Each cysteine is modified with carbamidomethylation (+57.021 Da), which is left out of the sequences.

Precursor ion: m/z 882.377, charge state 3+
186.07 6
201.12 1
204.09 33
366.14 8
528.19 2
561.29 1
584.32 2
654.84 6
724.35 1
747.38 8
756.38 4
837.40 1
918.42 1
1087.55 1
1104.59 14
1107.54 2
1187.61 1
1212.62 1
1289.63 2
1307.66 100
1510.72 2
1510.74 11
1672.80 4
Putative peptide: SIVFHYPN[+1540.5285]K
Confidence: 90%
Modified residues: an N-glycan of composition HexNAc2Hex7 on N8 | Formula: C111H173N15O58 | Bonds covered: 3 of 8 | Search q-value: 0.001 | Residues whose order the peaks leave open: S1-I2, V3-H5, P7-K9
Peak assignments:
b2: 201.12
HexNAc oxonium: 204.09
HexHexNAc oxonium: 366.14
Hex2HexNAc oxonium: 528.19
b5: 584.32
b6: 747.38
Y0: 1104.59
Y1: 1307.66
Y2: 1510.74
Y3: 1672.80

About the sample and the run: Sample source (organism): Sordaria macrospora. The protease here was trypsin.